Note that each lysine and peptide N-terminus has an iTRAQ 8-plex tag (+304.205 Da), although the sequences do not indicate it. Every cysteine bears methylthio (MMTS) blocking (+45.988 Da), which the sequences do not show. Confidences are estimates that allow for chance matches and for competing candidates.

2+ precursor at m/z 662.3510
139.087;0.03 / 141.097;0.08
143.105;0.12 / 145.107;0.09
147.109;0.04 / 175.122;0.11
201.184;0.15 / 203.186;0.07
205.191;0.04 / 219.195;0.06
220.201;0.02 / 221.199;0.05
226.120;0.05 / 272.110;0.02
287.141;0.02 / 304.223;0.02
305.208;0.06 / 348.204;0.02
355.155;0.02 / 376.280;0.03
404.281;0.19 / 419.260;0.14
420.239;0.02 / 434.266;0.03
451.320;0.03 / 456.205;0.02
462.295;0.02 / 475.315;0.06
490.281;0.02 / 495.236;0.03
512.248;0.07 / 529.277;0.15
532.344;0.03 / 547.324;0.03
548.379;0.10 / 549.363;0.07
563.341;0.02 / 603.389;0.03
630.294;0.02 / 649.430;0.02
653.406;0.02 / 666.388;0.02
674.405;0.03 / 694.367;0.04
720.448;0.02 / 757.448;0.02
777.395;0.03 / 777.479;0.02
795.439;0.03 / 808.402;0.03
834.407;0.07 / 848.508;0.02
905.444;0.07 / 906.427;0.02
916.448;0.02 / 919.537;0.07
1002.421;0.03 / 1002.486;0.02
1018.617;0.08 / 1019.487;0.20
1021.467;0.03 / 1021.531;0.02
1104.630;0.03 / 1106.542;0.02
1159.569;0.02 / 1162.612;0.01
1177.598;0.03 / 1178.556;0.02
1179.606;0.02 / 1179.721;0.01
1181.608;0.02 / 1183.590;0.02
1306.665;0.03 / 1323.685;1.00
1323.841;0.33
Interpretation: NAGFTPQER
Estimated confidence: fairly high
Molecular formula: C50[13C]7H90N17[15N]O18 | Calculated monoisotopic mass: 1322.6886 Da | Precursor error: -0.8 ppm | Bond coverage: 5 of 8 | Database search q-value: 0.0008 | Species: Homo sapiens | Precursor neutral mass: 1322.687 Da | Residues the ladder does not order: F4-T5, P6-E8
Ion assignments:
  175.122 y1+
  287.141 y2-NH3+
  419.260 b1+
  462.295 a2+
  512.248 y4-NH3+
  529.277 y4+
  547.324 b3+
  777.395 y6+
  795.439 b5+
  834.407 y7+
  905.444 y8+

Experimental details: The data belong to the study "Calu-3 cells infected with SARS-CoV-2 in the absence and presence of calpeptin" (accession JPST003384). Species sampled: Homo sapiens. Sample conditions: strain: Calu-3; material: cells. Protein cleavage by trypsin. Acquired on TripleTOF 5600.